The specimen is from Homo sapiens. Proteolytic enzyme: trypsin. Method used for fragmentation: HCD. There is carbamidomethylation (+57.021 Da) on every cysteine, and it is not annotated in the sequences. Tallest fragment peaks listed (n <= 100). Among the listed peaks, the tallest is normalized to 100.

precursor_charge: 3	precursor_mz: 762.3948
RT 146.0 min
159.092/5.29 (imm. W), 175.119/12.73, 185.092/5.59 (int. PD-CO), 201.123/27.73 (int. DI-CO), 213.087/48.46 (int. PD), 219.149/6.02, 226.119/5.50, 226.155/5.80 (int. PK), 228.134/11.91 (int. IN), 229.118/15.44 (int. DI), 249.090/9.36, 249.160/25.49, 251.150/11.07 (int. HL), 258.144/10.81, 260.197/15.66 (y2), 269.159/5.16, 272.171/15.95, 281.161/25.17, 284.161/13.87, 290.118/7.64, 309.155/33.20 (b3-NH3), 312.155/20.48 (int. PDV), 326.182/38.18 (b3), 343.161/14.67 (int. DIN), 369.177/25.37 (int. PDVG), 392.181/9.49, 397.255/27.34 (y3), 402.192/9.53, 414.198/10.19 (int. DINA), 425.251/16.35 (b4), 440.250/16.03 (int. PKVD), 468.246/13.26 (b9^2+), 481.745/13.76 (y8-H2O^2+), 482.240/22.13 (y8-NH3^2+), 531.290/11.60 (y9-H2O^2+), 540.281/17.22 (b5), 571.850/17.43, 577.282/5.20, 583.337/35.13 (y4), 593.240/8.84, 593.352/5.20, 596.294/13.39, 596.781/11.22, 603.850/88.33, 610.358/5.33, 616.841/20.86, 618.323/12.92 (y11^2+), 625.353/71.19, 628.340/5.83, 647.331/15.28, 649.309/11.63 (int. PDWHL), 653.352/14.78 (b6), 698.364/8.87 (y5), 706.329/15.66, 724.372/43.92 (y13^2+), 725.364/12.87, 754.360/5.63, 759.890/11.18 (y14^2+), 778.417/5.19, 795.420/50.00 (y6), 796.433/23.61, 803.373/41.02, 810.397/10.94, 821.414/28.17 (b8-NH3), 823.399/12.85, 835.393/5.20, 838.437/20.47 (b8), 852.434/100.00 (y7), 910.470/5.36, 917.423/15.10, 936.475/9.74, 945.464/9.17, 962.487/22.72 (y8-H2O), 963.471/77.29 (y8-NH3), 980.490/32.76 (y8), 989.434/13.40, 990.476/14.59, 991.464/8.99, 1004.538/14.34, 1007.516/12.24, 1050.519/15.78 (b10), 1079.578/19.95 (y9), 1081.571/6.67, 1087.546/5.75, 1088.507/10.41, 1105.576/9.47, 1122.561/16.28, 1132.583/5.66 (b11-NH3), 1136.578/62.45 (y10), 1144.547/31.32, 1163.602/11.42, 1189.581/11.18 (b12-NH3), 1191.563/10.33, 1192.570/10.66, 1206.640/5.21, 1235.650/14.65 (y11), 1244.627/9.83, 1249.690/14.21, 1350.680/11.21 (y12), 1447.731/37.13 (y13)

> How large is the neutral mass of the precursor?
Take the m/z, subtract 1.00728, multiply what remains by 3, and you get 2284.163 Da.

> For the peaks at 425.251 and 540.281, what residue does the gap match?
A residue mass of 115.027, that of aspartate (D), matches the observed gap of 115.030.

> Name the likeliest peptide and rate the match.
#1 (+43.01)-GPKVDINAPDVGVQGPDWHLK (99%)

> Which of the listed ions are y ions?
y2, y3, y4, y5, y6, y7, y8, y9, y10, y11, y12, y13 and y14.